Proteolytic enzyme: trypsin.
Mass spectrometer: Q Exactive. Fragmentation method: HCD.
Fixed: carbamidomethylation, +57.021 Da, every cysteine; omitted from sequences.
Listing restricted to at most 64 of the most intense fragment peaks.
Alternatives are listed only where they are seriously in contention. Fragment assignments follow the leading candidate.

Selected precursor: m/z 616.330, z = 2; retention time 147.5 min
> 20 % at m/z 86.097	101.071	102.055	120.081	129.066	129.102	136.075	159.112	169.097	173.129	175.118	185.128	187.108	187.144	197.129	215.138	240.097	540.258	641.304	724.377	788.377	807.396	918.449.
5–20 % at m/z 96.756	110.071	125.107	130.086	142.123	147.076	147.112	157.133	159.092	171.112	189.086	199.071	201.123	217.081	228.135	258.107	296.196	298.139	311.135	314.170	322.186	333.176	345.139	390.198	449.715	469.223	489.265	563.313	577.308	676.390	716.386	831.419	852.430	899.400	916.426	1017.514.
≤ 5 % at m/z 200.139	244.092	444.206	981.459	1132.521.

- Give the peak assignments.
  * 147.112 = y_1 +K
* 390.198 = y_3 +QD
* 489.265 = y_4 +V
* 716.386 = y_6 +LN
* 831.419 = y_7 +D
* 918.449 = y_8 +S
* 1017.514 = y_9 +V
* 215.138 = b_2 +LT
* 129.102 = y_1-H2O
* 130.086 = y_1-NH3
* 197.129 = b_2-H2O
* 296.196 = b_3-H2O
* 187.144 = a_2
* 86.097 = imm(L/I)
* 101.071 = imm(Q)

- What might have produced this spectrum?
  LTVSDLNVQDK
Certainty: 0.99
Next best: none
Further peaks fit a co-eluting peptide: VSEQFTAM[Oxidation]FR (2+), giving y_1 175.118, b_2 187.108, y_2 322.186, b_4 444.206, y_3 469.223, y_4 540.258, y_5 641.304, y_6 788.377, y_7 916.426